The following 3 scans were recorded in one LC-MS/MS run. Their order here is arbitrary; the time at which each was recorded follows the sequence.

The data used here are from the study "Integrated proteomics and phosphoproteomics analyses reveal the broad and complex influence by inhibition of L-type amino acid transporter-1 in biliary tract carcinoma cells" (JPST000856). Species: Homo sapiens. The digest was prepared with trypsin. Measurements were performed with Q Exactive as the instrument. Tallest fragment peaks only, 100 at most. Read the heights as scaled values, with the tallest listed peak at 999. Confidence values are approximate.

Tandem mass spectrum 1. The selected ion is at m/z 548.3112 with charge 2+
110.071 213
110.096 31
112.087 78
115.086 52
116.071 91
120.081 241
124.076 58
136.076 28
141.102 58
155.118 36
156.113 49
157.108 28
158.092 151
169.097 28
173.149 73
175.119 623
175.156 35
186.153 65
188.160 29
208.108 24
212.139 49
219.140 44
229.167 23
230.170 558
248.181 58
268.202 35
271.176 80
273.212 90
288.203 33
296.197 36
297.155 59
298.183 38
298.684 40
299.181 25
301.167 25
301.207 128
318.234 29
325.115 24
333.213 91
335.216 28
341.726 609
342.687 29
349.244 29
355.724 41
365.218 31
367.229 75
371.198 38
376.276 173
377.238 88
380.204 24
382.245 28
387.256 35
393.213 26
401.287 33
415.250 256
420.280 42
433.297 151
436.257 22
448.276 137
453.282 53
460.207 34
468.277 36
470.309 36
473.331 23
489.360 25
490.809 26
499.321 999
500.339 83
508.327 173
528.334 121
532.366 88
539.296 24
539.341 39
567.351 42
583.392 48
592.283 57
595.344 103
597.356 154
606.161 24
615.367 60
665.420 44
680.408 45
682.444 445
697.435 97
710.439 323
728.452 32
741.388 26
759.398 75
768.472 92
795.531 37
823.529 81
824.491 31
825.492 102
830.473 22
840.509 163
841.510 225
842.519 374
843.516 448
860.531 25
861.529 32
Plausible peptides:
1. [+229.1629]-ANLS[+79.9663]LLR: high, 99%
Ion assignments:
175.119 y1
288.203 y2
401.287 y3
301.207 b1
415.250 b2
528.334 b3
157.108 y1-H2O
158.092 y1-NH3
271.176 y2-NH3
470.309 y4-H3PO4
583.392 y5-H3PO4
697.435 y6-H3PO4
597.356 b4-H3PO4
710.439 b5-H3PO4
823.529 b6-H3PO4
273.212 a1
387.256 a2
500.339 a3
499.321 prec-H3PO4(2+)
112.087 R-NH3 immonium
230.170 whole tag
tR = 71.1 min

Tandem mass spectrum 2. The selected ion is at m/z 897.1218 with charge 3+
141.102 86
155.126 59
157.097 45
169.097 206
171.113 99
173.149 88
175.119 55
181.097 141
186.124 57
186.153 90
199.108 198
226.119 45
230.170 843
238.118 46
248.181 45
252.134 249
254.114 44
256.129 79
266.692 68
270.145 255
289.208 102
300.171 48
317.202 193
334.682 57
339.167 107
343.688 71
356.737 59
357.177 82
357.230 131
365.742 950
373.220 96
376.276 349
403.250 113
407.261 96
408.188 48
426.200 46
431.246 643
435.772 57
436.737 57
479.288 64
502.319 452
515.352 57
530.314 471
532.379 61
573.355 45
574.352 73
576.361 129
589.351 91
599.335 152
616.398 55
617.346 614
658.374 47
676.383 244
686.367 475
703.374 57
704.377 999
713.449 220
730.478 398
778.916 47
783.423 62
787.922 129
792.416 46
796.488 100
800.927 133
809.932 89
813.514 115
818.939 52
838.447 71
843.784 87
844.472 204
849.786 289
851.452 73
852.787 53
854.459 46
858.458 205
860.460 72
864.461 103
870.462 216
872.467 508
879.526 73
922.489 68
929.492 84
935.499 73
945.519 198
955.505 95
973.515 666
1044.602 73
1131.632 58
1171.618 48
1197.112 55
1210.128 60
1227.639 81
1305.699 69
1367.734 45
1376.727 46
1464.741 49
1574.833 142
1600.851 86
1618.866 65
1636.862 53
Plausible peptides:
1. [+229.1629]-SNVSSPATPTASSSSSTT[+79.9663]PTRK[+229.1629]: fairly high, 90%
Ion assignments:
376.276 y1
532.379 y2
266.692 y2(2+)
730.478 y4
365.742 y4(2+)
317.202 b1
431.246 b2
530.314 b3
617.346 b4
704.377 b5
872.467 b7
973.515 b8
1171.618 b10
515.352 y2-NH3
616.398 y3-NH3
713.449 y4-NH3
356.737 y4-H2O(2+)
357.230 y4-NH3(2+)
813.514 y5-H3PO4
407.261 y5-H3PO4(2+)
1618.866 y14-H3PO4
809.932 y14-H3PO4(2+)
860.460 y15-H3PO4(2+)
599.335 b4-H2O
686.367 b5-H2O
783.423 b6-H2O
854.459 b7-H2O
955.505 b8-H2O
289.208 a1
403.250 a2
502.319 a3
589.351 a4
676.383 a5
844.472 a7
945.519 a8
864.461 prec-H3PO4(3+)
141.102 internal PA-CO
169.097 internal PA
171.113 internal TP-CO
181.097 internal TP-H2O
199.108 internal TP
238.118 internal SPA-H2O
252.134 internal PAT-H2O
256.129 internal SPA
270.145 internal PAT
357.177 internal SPAT
230.170 whole tag
tR = 44.7 min

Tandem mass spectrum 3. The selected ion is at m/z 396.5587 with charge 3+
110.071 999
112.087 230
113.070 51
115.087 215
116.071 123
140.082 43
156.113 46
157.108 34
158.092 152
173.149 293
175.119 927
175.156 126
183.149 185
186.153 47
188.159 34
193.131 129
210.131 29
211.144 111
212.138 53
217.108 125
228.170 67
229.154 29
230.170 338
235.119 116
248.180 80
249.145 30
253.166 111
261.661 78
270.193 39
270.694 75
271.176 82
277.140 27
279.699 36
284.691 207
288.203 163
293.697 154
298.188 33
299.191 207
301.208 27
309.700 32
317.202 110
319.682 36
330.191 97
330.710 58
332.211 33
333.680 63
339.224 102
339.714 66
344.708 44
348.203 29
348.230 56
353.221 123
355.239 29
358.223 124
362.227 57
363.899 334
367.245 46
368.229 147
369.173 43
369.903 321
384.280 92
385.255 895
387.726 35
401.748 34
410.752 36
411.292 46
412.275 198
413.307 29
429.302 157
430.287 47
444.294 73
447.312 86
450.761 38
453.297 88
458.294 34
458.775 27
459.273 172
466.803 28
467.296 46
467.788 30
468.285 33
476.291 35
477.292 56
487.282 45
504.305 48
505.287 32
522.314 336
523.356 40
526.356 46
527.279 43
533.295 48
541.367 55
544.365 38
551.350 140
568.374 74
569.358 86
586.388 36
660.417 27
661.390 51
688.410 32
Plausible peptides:
1. [+229.1629]-S[+79.9663]LRHPLR: high, 99%
Ion assignments:
175.119 y1
288.203 y2
385.255 y3
193.131 y3(2+)
522.314 y4
261.661 y4(2+)
339.714 y5(2+)
333.680 b3(2+)
157.108 y1-H2O
158.092 y1-NH3
270.193 y2-H2O
271.176 y2-NH3
367.245 y3-H2O
368.229 y3-NH3
504.305 y4-H2O
505.287 y4-NH3
661.390 y5-NH3
412.275 b2-H3PO4
568.374 b3-H3PO4
284.691 b3-H3PO4(2+)
353.221 b4-H3PO4(2+)
401.748 b5-H3PO4(2+)
458.294 b6-H3PO4(2+)
369.173 a1
363.899 prec-H3PO4(3+)
183.149 internal PL-CO
211.144 internal PL
235.119 internal HP
348.203 internal HPL
110.071 H immonium
112.087 R-NH3 immonium
230.170 whole tag
tR = 41.0 min